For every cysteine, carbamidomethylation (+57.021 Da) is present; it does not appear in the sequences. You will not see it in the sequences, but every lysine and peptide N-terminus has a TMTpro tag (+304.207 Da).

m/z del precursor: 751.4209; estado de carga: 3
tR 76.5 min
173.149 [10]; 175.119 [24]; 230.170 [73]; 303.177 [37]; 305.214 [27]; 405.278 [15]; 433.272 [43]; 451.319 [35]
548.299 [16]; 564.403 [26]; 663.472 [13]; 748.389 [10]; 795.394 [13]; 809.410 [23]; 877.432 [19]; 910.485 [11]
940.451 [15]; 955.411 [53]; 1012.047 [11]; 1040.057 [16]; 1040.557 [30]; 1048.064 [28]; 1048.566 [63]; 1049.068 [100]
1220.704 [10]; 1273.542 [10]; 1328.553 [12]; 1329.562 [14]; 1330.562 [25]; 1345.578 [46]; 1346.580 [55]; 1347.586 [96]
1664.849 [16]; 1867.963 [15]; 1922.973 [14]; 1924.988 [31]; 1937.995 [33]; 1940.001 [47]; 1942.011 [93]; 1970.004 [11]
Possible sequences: {"QSNNEANLREEVLK": "fairly high"}
Mods: only the fixed ones; Molecular formula: C83[13C]14H164N24[15N]4O32; Monoisotopic mass: 2251.2418 Da; Backbone bonds with an ion: 6 of 13; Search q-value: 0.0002; Organism: Homo sapiens; Measured neutral mass: 2251.241 Da; Order taken from the database: S2-N4, A6-E11
Peak identities: 451.32 is y1 | 564.40 is y2 | 663.47 is y3 | 433.27 is b1 | 748.39 is b4 | 877.43 is b5 | 795.39 is b11²⁺ | 405.28 is a1 | 305.21 is whole tag

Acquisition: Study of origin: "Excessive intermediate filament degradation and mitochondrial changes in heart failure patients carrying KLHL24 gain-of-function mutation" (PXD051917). The material is from Homo sapiens. The enzyme used for digestion was trypsin. The instrument in this experiment was Orbitrap Exploris 480; ions were fragmented by HCD.